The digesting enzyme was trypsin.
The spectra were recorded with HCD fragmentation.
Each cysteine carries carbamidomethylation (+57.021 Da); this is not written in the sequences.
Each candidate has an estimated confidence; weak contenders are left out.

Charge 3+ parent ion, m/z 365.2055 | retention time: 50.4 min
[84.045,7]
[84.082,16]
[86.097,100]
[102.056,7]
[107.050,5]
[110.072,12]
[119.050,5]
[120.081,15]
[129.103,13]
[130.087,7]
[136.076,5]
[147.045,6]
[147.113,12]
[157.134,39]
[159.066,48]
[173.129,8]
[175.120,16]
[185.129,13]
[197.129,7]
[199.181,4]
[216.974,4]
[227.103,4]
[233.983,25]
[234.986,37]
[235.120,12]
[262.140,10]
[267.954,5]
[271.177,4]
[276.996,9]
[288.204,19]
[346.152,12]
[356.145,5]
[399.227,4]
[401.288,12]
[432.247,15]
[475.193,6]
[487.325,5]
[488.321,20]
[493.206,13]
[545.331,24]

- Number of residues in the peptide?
  Peptide length = 9 residues.

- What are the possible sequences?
  HPEELSLLR (confidence 99%)

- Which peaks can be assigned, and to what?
  86.097 (imm L/I); 488.321 (y4); 288.204 (y2); 175.120 (y1); 493.206 (b4); 346.152 (b3-H2O); 110.072 (imm H); 235.120 (b2); 401.288 (y3); 84.045 (imm E-H2O); 102.056 (imm E); 475.193 (b4-H2O); 356.145 (int PEE); 271.177 (y2-NH3)

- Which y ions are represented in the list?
  y1, y2, y3 and y4.

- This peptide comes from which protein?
  Fermitin family homolog 3 (FERMT3, Q86UX7), residues 135 to 143.